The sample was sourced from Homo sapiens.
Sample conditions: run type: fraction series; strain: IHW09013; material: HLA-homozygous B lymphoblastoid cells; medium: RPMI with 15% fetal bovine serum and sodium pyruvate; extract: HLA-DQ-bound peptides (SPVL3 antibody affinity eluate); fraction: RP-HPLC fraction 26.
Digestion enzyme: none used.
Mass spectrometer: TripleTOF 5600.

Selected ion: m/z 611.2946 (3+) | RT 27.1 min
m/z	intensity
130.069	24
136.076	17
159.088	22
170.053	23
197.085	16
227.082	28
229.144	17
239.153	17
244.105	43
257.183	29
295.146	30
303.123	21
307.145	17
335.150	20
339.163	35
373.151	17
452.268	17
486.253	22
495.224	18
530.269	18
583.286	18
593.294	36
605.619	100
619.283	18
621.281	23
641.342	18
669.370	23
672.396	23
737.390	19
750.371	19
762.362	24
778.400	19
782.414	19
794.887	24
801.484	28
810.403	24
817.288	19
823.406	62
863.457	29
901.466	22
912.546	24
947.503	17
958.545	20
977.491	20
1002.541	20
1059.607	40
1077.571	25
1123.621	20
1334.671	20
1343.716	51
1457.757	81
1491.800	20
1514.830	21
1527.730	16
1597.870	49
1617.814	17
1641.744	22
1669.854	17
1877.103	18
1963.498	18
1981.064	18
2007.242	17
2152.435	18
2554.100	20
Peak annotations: y6 at 750.371, y7 at 863.457, y9 at 1123.621, y11 at 1343.716, y12 at 1457.757, y13(2+) at 794.887, y13(3+) at 530.269, y14(2+) at 823.406, b2 at 244.105, y8-64 at 912.546, y8-18 at 958.545, y9-64 at 1059.607, a1 at 159.088, precursor-17(3+) at 605.619, int. GMN at 303.123, imm Y at 136.076
Leading candidate: WGMNGYFLIERGKNM[Oxidation] (high)
Modifications: oxidation on M15
Explained intensity: 36%